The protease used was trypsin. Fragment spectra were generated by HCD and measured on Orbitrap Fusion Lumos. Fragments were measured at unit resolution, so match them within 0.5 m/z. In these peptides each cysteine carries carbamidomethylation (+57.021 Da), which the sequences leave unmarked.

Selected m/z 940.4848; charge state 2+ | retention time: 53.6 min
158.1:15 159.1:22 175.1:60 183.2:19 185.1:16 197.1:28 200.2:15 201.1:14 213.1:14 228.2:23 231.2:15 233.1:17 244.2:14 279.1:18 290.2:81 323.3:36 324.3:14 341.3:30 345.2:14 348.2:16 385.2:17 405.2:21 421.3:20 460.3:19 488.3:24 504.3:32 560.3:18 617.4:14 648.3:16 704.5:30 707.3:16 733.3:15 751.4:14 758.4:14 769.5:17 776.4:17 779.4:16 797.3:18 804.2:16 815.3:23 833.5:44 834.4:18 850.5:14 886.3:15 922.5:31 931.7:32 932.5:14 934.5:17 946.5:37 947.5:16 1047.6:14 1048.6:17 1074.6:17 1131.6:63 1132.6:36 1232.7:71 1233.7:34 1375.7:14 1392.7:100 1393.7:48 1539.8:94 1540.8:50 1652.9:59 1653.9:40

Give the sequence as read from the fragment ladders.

The neutral mass is 1878.955 Da for the 2+ precursor at m/z 940.4848.

y ions read from the C-terminal end; the starting point is water plus a proton (19.018):
y1 175.1: +156.1 = R
y2 290.2: +115.1 = D
y3 405.2: +115.0 = D
y4 504.3: +99.1 = V
y5 617.4: +113.1 = L/I
y6 704.5: +87.1 = S
y7 833.5: +129.0 = E
y8 946.5: +113.0 = L/I
y9 1074.6: +128.1 = K/Q
y10 1131.6: +57.0 = G
y11 1232.7: +101.1 = T
y12 1392.7: +160.0 = C(+57.02)
y13 1539.8: +147.1 = F
y14 1652.9: +113.1 = L/I
How far from the last y ion to MH+? 227.1 = a gap, perhaps A + R, or K/Q + V, or L/I + N

Start at 1.007 (a proton) and follow the b series from the N-terminus:
b2 228.2: +227.2 = a gap, perhaps A + R, or K/Q + V, or L/I + N
b3 341.3: +113.1 = L/I
b4 488.3: +147.0 = F
b5 648.3: +160.0 = C(+57.02)
b? 934.5: +286.2 = a gap, not read here
b? 1047.6: +113.1 = L/I

Putting the steps together: (227.2 Da)LFCTG(K/Q)LESLVDDR. This is not a full sequence. Read L as L or I.

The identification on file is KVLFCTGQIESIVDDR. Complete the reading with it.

227.2: KV, 227.163 by calculation
Total: 1878.951 Da calculated, 1878.955 Da from the precursor.

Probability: 0.99
Annotation:
ion	m/z
y1-17	158.1
y1	175.1
a2	200.2
b2	228.2
y2	290.2
b3-18	323.3
b3	341.3
y3	405.2
a4	460.3
b4	488.3
y4	504.3
y5	617.4
b5	648.3
y6	704.5
y7	833.5
y7 M+1	834.4
precursor-18(2+)	931.7
b8	934.5
y8	946.5
y8 M+1	947.5
b9	1047.6
y9	1074.6
y10	1131.6
y10 M+1	1132.6
y11	1232.7
y11 M+1	1233.7
y12-17	1375.7
y12	1392.7
y12 M+1	1393.7
y13	1539.8
y13 M+1	1540.8
y14	1652.9
y14 M+1	1653.9